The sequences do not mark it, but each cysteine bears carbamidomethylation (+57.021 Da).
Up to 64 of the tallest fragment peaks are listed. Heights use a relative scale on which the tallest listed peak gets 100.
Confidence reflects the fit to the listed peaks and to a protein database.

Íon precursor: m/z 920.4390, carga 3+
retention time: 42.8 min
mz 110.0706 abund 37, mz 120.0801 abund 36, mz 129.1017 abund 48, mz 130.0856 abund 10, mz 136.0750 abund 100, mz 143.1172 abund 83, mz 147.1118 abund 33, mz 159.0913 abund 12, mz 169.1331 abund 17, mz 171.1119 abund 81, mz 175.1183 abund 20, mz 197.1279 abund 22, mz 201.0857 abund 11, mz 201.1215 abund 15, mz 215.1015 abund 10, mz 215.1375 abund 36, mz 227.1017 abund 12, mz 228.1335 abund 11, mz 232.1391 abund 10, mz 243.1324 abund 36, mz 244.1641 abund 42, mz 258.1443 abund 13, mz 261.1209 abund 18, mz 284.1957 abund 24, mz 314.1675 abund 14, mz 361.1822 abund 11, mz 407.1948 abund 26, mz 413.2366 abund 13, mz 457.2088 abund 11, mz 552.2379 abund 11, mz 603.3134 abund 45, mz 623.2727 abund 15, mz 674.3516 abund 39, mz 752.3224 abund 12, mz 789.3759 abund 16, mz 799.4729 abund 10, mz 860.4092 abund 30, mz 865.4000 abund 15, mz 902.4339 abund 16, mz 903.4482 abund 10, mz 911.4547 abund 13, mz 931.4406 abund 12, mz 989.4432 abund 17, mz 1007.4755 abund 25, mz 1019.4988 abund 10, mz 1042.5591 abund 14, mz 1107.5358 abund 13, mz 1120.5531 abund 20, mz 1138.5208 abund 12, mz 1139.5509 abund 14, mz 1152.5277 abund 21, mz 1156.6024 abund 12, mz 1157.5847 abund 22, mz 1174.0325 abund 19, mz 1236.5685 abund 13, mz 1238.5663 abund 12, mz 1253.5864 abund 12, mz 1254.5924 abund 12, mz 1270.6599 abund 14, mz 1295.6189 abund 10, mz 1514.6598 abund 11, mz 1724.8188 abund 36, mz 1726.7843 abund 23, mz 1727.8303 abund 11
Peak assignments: 147.11 = y1, 407.19 = y3, 603.31 = y5, 674.35 = y6, 789.38 = y7, 860.41 = y8, 989.44 = y9, 1152.53 = y10, 1253.59 = y11, 1514.66 = y13, 1724.82 = y15, 931.44 = y16 2+, 1138.52 = y20 2+, 1174.03 = y21 2+, 1238.57 = y22 2+, 171.11 = b2, 284.20 = b3, 413.24 = b4, 129.10 = y1-H2O, 130.09 = y1-NH3, 258.14 = y2-H2O, 143.12 = a2, 169.13 = PV-CO internal, 197.13 = PV internal, 201.09 = EA internal, 215.10 = DV internal, 215.14 = IE-CO internal, 228.13 = LN internal, 243.13 = IE internal, 314.17 = IEA internal, 457.21 = PVME internal, 110.07 = immonium H, 120.08 = immonium F, 136.08 = immonium Y, 1254.59 = y11 13C
Peptide call: AVIEAAEDVHPLNFTYEADAPVMEK
Confidence: fairly confident
Not ruled out: nothing close
Modified residues: none
Elemental formula: C123H187N29O41S
Calculated mass: 2758.3160 Da
Mass error: -7.5 ppm
Bond coverage: 16 of 24
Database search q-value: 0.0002
Precursor neutral mass: 2758.295 Da
Order not fixed by the main ion series: A1-V2, A6-V9, P11-L12, N13-F14, P21-V22, M23-E24

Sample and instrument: Conditions of this sample: organism: human gut metagenome; material: feces (ex vivo cultured gut microbiota). Protease for the digest: trypsin. Data were collected with HCD fragmentation on Orbitrap Exploris 480.